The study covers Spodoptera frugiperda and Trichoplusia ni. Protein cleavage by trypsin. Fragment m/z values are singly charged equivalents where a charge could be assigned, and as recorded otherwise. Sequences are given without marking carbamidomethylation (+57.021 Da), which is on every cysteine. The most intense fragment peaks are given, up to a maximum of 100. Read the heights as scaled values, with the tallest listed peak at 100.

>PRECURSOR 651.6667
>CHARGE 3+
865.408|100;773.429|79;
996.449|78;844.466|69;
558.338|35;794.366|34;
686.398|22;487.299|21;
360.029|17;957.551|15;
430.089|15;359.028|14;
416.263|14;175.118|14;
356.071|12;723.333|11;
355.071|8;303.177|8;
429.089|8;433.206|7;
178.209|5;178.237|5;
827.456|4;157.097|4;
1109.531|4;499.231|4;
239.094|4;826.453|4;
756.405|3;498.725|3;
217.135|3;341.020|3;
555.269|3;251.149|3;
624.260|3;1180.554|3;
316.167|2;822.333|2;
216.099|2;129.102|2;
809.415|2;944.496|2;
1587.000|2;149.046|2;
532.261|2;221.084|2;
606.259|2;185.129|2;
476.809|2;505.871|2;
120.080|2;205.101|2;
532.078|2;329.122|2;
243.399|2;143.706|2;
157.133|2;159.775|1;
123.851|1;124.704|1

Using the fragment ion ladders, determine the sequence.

Precursor m/z 651.6667, charge 3+, neutral mass 1951.978 Da.

y ions, from the C-terminus, starting at water plus a proton (19.018):
y1 175.118: +156.100 = R
y2 303.177: +128.059 = Q
y3 416.263: +113.086 = L/I
y4 487.299: +71.036 = A
y5 558.338: +71.039 = A
y6 686.398: +128.060 = Q
y7 773.429: +87.031 = S
y8 844.466: +71.037 = A
y9 957.551: +113.085 = L/I
Mass difference, last y ion to MH+: 995.43 = residues not identified by this step

b ladder, starting at 1.007 for a proton, read from the N-terminus:
b2 251.149: +250.142 = maybe H + L/I; order not shown
b 624.260: +373.111 = residues not identified by this step
b 723.333: +99.073 = V
b 794.366: +71.033 = A
b 865.408: +71.042 = A
b 996.449: +131.041 = M
b 1109.531: +113.082 = L/I
b 1180.554: +71.023 = A

The steps fix <gap 250.142><gap 373.111>VAAMLASQAALQR, where a mass stands for residues that they leave open. Each L may be isoleucine.

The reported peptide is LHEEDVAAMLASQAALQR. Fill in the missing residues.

The gap of 250.142 is LH, calculated 250.143.
The gap of 373.111 is EED, calculated 373.112.
Total: 1951.979 Da calculated, 1951.978 Da from the precursor.

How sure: 99%
Interpreted peaks:
m/z 175.118: y1
m/z 303.177: y2
m/z 416.263: y3
m/z 487.299: y4
m/z 558.338: y5
m/z 686.398: y6
m/z 773.429: y7
m/z 844.466: y8
m/z 957.551: y9
m/z 251.149: b2
m/z 624.260: b5
m/z 723.333: b6
m/z 794.366: b7
m/z 865.408: b8
m/z 433.206: b8++
m/z 996.449: b9
m/z 498.725: b9++
m/z 1109.531: b10
m/z 555.269: b10++
m/z 1180.554: b11
m/z 756.405: y7-NH3
m/z 826.453: y8-H2O
m/z 606.259: b5-H2O
m/z 157.133: int LA-CO
m/z 185.129: int LA
m/z 216.099: int SQ
m/z 316.167: int AML
m/z 499.231: b9++ isotope